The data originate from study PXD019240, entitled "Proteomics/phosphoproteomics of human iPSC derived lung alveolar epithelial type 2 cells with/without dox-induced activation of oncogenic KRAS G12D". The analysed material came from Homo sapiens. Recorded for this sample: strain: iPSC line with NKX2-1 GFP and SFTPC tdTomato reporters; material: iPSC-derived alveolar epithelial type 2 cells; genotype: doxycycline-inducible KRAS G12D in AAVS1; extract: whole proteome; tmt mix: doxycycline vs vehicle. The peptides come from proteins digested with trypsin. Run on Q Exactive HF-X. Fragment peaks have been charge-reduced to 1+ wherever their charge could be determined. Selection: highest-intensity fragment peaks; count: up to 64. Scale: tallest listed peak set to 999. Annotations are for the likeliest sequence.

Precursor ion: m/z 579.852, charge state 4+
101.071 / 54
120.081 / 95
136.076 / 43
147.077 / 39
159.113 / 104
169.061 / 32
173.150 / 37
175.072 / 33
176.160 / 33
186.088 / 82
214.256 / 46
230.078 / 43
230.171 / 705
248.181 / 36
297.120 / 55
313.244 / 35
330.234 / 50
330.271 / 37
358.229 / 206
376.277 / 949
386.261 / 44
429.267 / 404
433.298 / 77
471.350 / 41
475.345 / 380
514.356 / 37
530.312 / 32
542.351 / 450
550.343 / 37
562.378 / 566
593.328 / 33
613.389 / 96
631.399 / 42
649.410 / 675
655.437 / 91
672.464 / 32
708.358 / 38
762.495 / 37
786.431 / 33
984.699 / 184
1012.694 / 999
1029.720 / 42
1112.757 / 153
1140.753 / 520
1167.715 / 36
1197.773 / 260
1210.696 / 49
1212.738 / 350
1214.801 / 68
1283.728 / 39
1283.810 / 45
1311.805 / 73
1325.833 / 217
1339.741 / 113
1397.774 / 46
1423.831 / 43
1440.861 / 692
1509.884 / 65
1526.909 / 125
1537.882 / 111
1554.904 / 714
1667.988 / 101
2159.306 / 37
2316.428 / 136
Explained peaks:
ion	m/z
Imm-Q	101.071
internal SS-CO	147.077
internal SS	175.072
internal QG	186.088
internal DN	230.078
intact tag	230.171
a1	330.234
b1	358.229
y1	376.277
b2	429.267
internal LK(+229.16)	471.350
y2	475.345
a3	514.356
b3	542.351
y3	562.378
y4-H2O	631.399
y4	649.410
b4	655.437
y5	762.495
a5	984.699
b5	1012.694
a6	1112.757
b6	1140.753
b7	1197.773
b8	1325.833
b9-NH3	1423.831
b9	1440.861
a10	1526.909
b10-NH3	1537.882
b10	1554.904
b11	1667.988
Proposed peptide: (+229.16)-QALLK(+229.16)QGQDNLSSVK(+229.16)
Estimated confidence: almost certain, 99%
Not ruled out: n/a
Modified residues: a TMT 6/10/11-plex tag on the N-terminus, a TMT 6/10/11-plex tag on K5 and a TMT 6/10/11-plex tag on K15
Molecular formula: C93[13C]12H181N24[15N]3O30
Monoisotopic mass: 2315.3781 Da
Intensity explained: 81%
Bonds covered: 14 of 14
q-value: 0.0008